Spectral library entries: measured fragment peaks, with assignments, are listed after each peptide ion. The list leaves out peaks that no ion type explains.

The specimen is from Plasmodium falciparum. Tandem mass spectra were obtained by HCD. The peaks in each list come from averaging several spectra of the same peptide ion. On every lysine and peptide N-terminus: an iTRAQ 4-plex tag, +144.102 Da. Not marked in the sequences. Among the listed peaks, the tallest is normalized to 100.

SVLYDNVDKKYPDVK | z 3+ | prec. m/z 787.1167
<pre>
145.1080[20] <cleaved tag>
232.1417[22] <b1>
291.2155[47] <y1>
331.2107[30] <b2>
390.2843[100] <y2>
444.2950[36] <b3>
602.3643[36] <y4>
607.3569[9] <b4>
655.4157[60] <y7++>
722.3854[25] <b5>
765.4283[14] <y5>
781.1176[11] <precursor-H2O+++>
781.4491[18] <precursor-NH3+++>
797.9638[9] <b10++>
798.4641[11] <b10++ M+1>
819.4863[24] <y10++>
877.0007[13] <y11++>
879.5008[13] <b11++>
879.9942[17] <b11++ M+1>
958.5308[19] <y12++>
985.5364[33] <b13++>
1015.0729[16] <y13++>
1050.5226[17] <b8>
</pre>
How sure: 0.99